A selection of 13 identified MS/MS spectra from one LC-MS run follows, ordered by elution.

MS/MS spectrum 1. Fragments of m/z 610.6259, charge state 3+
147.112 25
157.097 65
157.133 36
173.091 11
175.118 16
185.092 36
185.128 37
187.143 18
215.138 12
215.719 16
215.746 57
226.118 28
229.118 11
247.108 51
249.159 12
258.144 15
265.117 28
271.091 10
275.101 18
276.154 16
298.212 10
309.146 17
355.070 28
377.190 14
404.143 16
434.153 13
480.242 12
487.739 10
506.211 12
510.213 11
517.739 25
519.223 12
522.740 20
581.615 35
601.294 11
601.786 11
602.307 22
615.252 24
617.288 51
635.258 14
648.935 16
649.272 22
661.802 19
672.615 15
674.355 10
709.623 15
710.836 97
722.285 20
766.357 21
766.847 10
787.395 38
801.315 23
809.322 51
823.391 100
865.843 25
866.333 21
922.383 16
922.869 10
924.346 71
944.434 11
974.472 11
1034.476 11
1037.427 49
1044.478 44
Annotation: 157.097 = a2+, 175.118 = y1+, 185.092 = b2+, 258.144 = int. AVS, 377.190 = int. PAAH, 522.740 = y9++, 581.615 = y16+++, 602.307 = int. PQPAAH, 710.836 = y13++, 766.357 = y14-NH3++, 787.395 = y7+, 823.391 = y15++, 1044.478 = y9+
Hits:
1) SPPQPAAHPC[+57.0215]PEEAVSR (fairly confident)
Error: +1.8 ppm | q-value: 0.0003 | Species: Bos taurus
Looks chimeric with: ALLDSSENC[+57.0215]GR [z=2] - 185.128 = b2+, 298.212 = b3+, 506.211 = y4+, 635.258 = y5+, 722.285 = y6+, 809.322 = y7+, 924.346 = y8+, 1037.427 = y9+

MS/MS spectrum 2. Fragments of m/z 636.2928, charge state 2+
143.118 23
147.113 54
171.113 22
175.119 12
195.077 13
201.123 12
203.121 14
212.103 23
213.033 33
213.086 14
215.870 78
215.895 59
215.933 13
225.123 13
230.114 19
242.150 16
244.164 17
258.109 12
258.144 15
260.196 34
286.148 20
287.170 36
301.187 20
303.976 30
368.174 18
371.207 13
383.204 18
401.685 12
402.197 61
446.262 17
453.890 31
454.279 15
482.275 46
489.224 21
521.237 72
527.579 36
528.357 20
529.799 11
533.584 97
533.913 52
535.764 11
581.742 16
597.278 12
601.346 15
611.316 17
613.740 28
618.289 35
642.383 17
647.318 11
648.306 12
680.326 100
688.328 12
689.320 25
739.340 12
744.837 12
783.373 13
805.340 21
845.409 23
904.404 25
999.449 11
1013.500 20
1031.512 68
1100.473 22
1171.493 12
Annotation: 147.113 = y1+, 203.121 = a2+, 244.164 = y2+, 301.187 = y3+, 368.174 = b3+, 521.237 = y9++, 805.340 = y7+, 904.404 = y8+
Hits:
1) MVHVDEEMGPK (fairly confident)
Error: +1.9 ppm | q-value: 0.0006 | Species: Bos taurus

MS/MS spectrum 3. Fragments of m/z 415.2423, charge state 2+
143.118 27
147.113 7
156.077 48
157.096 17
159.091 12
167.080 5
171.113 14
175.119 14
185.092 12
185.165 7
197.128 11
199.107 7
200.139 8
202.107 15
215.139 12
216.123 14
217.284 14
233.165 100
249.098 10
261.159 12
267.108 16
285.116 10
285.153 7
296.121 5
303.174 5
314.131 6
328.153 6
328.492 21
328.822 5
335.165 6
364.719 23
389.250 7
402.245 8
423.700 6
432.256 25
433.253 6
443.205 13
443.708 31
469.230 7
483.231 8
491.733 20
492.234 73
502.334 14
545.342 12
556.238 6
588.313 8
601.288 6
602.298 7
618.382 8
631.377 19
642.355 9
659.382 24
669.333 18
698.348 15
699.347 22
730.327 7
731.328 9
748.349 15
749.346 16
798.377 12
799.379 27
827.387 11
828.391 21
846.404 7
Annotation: 171.113 = a2+, 175.119 = y1+, 199.107 = b2+, 328.153 = b3+, 364.719 = y6++, 389.250 = y3+, 502.334 = y4+, 631.377 = y5+
Hits:
1) TPELTLR (fairly confident)
Error: -0.6 ppm | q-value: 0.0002

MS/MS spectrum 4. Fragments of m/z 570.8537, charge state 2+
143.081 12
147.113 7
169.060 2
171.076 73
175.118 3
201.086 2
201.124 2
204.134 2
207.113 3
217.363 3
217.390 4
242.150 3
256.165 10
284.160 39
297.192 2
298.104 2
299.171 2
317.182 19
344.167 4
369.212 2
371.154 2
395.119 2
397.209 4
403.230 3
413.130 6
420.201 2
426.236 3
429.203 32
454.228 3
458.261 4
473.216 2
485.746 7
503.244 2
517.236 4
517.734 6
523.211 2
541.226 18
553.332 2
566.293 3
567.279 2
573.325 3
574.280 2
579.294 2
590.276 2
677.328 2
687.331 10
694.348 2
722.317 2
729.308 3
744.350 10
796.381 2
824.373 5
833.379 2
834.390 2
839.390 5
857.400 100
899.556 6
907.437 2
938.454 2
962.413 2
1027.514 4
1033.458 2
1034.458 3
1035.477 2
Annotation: 147.113 = y1+, 242.150 = b2+, 458.261 = y4+, 553.332 = b5-NH3+, 899.556 = y8+
Hits:
1) LQTVKLPVDK (fairly confident)
Error: +1.3 ppm | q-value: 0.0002 | Species: Bos taurus

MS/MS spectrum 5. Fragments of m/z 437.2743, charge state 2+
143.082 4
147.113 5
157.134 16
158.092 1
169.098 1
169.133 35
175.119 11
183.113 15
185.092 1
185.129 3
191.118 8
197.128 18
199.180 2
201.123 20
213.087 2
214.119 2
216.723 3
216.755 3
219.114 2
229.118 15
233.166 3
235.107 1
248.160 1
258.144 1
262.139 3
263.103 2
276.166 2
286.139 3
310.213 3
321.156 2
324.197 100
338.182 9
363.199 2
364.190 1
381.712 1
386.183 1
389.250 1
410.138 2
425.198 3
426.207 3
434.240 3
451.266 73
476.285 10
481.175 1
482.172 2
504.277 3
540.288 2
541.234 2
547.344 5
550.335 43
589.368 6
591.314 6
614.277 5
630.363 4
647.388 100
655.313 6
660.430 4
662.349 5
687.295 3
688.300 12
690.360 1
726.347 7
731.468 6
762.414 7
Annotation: 143.082 = b2+, 147.113 = y1+, 214.119 = b3+, 248.160 = y2+, 547.344 = y5+, 660.430 = y6+, 731.468 = y7+
Hits:
1) AAALSVLTK (fairly confident)
Error: +1.1 ppm | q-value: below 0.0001 | Species: Bos taurus

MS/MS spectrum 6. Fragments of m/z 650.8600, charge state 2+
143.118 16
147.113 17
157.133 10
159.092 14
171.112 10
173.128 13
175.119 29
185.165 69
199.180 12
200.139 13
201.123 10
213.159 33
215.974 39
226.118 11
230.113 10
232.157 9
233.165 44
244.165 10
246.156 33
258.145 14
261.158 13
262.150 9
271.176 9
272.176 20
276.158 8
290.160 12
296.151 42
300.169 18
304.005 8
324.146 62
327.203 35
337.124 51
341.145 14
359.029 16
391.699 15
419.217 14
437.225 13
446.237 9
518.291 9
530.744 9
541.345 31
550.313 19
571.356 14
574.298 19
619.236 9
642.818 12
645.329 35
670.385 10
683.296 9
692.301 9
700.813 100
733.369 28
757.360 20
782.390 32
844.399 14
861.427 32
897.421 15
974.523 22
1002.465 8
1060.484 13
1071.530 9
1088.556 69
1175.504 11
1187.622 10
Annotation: 147.113 = y1+, 185.165 = a2+, 213.159 = b2+, 258.145 = y2-H2O+, 276.158 = y2+, 327.203 = b3+, 518.291 = y4+, 733.369 = y6+, 844.399 = y7-NH3+, 861.427 = y7+, 974.523 = y8+, 1071.530 = y9-NH3+, 1088.556 = y9+, 1187.622 = y10+
Hits:
1) IVNLQNTLEEK (confident)
Error: +1.5 ppm | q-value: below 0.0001 | Species: Bos taurus
Looks chimeric with: HWILPQDYDHAQAEAR [z=3] - 175.119 = y1+, 246.156 = y2+, 324.146 = b2+, 446.237 = y4+, 550.313 = b4+, 645.329 = y6+, 782.390 = y7+, 897.421 = y8+, 1060.484 = y9+, 1175.504 = y10+

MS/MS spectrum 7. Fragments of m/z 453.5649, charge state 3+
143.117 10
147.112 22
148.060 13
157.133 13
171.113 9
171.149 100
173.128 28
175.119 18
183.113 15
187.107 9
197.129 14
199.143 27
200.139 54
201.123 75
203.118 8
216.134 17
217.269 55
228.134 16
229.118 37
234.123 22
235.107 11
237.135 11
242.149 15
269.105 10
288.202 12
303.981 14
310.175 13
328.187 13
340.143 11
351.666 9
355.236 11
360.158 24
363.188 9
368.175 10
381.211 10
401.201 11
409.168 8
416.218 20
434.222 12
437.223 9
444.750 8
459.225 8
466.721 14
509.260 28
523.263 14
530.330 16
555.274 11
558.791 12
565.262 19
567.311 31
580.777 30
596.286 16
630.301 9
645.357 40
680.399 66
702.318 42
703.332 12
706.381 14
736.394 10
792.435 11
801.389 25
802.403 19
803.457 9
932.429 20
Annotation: 148.060 = y1+, 171.149 = a2+, 199.143 = b2+, 328.187 = int. VDL, 340.143 = int. HMA, 351.666 = y6++, 360.158 = int. DLM, 363.188 = y3+, 368.175 = int. MVH, 401.201 = y7++, 416.218 = y4-H2O+, 434.222 = y4+, 459.225 = int. VDLM, 466.721 = y8++, 523.263 = y9++, 565.262 = y5+, 580.777 = y10++, 630.301 = y11++, 702.318 = y6+, 801.389 = y7+, 932.429 = y8+
Hits:
1) VVDLMVHMASKE (confident)
Error: -0.4 ppm | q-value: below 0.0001 | Species: Bos taurus

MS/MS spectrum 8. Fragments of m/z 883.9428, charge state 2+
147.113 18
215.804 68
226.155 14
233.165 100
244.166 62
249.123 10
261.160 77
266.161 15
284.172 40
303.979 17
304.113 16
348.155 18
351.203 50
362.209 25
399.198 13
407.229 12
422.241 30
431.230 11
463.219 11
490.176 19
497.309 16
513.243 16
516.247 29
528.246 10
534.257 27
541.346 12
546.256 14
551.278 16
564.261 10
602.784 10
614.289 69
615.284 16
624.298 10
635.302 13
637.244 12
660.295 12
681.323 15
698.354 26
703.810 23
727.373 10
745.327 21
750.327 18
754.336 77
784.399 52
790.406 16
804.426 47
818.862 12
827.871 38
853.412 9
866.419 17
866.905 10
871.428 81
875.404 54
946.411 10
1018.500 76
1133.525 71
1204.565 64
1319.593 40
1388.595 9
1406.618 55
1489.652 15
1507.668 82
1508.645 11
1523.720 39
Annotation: 147.113 = y1+, 226.155 = y2-H2O+, 244.166 = y2+, 407.229 = y3+, 615.284 = b11-H2O++, 946.411 = b8+, 1523.720 = b13+
Hits:
1) MRPPEGYDTVTLYPK (fairly confident)
Error: +0.1 ppm | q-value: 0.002 | Species: Bos taurus
Looks chimeric with: IFTSDADFSGITNDHK [z=2] - 261.160 = b2+, 284.172 = y2+, 362.209 = b3+, 399.198 = y3+, 513.243 = y4+, 614.289 = y5+, 635.302 = b6+, 727.373 = y6+, 750.327 = b7+, 784.399 = y7+, 871.428 = y8+, 1018.500 = y9+, 1133.525 = y10+, 1204.565 = y11+, 1319.593 = y12+, 1406.618 = y13+, 1507.668 = y14+

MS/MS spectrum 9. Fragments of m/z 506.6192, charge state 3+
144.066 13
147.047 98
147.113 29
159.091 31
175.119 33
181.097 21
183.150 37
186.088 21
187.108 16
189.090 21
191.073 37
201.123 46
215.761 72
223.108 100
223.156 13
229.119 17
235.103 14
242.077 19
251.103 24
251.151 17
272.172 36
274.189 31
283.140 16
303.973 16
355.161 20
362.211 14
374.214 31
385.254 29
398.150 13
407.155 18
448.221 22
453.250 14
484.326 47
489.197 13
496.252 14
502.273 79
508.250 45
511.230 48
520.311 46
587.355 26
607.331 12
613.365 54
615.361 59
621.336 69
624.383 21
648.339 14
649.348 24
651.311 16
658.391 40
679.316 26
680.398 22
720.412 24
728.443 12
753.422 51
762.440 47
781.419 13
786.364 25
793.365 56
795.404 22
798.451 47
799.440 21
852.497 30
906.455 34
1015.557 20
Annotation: 175.119 = y1+, 223.156 = a2+, 251.151 = b2+, 272.172 = y2+, 362.211 = y6-H2O++, 385.254 = y3+, 453.250 = b8++, 484.326 = y4+, 508.250 = b4+, 613.365 = y5+, 621.336 = b5+, 720.412 = b6+, 781.419 = y7-NH3+, 798.451 = y7+
Hits:
1) HLQELVGQEVLPR (confident)
Error: -0.3 ppm | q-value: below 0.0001
Looks chimeric with: HEMLPANLIQAQR [z=3] - 374.214 = y3+, 398.150 = b3+, 502.273 = y4+, 511.230 = b4+, 615.361 = y5+, 728.443 = y6+, 793.365 = b7+, 906.455 = b8+

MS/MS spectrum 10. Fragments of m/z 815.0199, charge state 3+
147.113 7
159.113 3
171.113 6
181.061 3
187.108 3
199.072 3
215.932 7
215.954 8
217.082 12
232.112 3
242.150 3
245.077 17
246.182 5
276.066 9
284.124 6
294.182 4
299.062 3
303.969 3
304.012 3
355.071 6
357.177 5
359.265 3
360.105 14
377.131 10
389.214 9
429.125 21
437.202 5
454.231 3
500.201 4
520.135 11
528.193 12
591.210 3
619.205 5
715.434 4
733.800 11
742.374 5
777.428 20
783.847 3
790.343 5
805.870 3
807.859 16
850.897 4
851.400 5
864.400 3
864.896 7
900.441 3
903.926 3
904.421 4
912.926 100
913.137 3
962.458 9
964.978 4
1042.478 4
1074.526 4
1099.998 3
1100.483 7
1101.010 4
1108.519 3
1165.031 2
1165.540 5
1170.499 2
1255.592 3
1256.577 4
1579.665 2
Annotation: 147.113 = y1+, 217.082 = a2+, 245.077 = b2+, 246.182 = y2+, 276.066 = int. DC[+57.0215], 359.265 = y3+, 360.105 = b3+, 454.231 = int. PLGGE, 520.135 = b4+, 591.210 = a5+, 619.205 = b5+, 715.434 = y6+, 807.859 = y14++, 864.400 = y15++, 903.926 = y16-H2O++, 904.421 = y16-NH3++, 912.926 = y16++, 962.458 = y17++, 1042.478 = y18++, 1074.526 = y9+, 1099.998 = y19++
Hits:
1) DEDC[+57.0215]VPLGGEC[+57.0215]HEDDINELVK (confident)
Error: +2.6 ppm | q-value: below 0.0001 | Species: Bos taurus
Looks chimeric with: IGADGTQVAM[+15.9949]VQFTDDPRTEFK [z=3] - 171.113 = b2+, 242.150 = b3+, 294.182 = y2+, 357.177 = b4+, 742.374 = b8+, 777.428 = y6+, 1255.592 = y10+

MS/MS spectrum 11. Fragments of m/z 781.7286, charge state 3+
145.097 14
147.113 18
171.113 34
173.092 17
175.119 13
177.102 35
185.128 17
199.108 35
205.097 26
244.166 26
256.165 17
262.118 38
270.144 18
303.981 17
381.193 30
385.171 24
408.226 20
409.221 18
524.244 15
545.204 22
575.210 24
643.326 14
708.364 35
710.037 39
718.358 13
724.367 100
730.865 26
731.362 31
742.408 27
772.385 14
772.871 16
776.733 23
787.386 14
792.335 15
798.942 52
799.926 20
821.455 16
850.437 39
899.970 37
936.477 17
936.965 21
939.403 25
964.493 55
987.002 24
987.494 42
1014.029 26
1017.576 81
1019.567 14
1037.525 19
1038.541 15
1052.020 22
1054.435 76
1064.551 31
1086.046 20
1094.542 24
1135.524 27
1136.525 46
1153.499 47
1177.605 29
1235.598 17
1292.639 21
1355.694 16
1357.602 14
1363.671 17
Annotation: 145.097 = a2+, 147.113 = y1+, 173.092 = b2+, 270.144 = b3+, 408.226 = y4+, 724.367 = y20+++, 798.942 = y15++, 936.477 = y17++, 987.002 = y18++, 1037.525 = y19++, 1086.046 = y20++
Hits:
1) ATPTTC[+57.0215]DPTQVDHSVLLVGFGK (fairly confident)
Error: +2.7 ppm | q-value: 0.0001 | Species: Bos taurus
Looks chimeric with: GFGFVDFNSEEDAK [z=2] - 205.097 = b2+, 262.118 = b3+, 792.335 = y7+, 939.403 = y8+, 1054.435 = y9+, 1153.499 = y10+, 1357.602 = y12+

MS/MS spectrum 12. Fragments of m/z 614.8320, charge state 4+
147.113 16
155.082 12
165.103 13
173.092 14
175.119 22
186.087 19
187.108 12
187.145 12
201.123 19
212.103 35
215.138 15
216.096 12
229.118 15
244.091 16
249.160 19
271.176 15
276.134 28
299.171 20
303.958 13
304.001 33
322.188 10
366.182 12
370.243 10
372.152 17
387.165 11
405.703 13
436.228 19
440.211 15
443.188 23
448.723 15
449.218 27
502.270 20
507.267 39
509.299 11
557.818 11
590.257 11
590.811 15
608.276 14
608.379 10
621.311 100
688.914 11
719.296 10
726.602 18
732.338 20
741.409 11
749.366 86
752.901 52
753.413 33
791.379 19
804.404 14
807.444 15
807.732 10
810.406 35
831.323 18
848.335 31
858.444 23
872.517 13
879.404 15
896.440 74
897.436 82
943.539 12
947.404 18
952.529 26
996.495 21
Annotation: 175.119 = y1+, 186.087 = b3+, 212.103 = int. PGG, 271.176 = a4+, 299.171 = b4+, 405.703 = y6++, 440.211 = y7-H2O++, 449.218 = y7++, 502.270 = y14+++, 590.811 = y10++, 741.409 = b8+, 752.901 = y14++, 810.406 = y6+, 858.444 = y16++, 879.404 = y7-H2O+, 897.436 = y7+, 996.495 = y8+
Hits:
1) GGALVELTPNPGGLALVSPYHTHR (fairly confident)
Error: +0.7 ppm | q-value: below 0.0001 | Species: Bos taurus
Looks chimeric with: NEQAFEEVFQNANFR [z=3] - 244.091 = b2+, 322.188 = y2+, 372.152 = b3+, 436.228 = y3+, 443.188 = b4+, 507.267 = y4+, 590.257 = b5+, 621.311 = y5+, 719.296 = b6+, 749.366 = y6+, 848.335 = b7+, 896.440 = y7+, 947.404 = b8+

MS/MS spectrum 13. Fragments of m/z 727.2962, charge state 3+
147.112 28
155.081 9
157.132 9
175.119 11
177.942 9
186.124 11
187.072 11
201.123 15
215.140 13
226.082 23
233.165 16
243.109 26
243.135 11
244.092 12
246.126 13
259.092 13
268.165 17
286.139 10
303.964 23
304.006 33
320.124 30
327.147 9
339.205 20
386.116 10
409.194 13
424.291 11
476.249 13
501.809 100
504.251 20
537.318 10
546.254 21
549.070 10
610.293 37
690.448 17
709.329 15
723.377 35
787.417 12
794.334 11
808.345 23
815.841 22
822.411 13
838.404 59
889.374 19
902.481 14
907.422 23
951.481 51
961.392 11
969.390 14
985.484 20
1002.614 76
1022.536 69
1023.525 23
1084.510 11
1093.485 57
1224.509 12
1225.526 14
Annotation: 147.112 = y1+, 226.082 = b2-NH3+, 243.109 = b2+, 244.092 = int. GGE, 286.139 = int. GEV, 386.116 = b3-NH3+, 409.194 = y3+, 546.254 = y4+, 808.345 = y6+, 815.841 = y14++, 889.374 = y15++, 907.422 = y7+, 969.390 = y16++, 1093.485 = y9+, 1224.509 = y10+
Hits:
1) NQC[+57.0215]FGGEYMGEVFDHMMK (confident)
Error: +1.7 ppm | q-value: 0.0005
Looks chimeric with: GDFIALDLGGSSFR [z=2] - 175.119 = y1+, 320.124 = b3+, 610.293 = y6+, 723.377 = y7+, 838.404 = y8+

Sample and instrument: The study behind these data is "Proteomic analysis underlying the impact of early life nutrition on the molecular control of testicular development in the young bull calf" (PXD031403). Material from Bos taurus was analysed. Peptides were generated by digestion with trypsin. The instrument in this experiment was Q Exactive; ions were fragmented by HCD.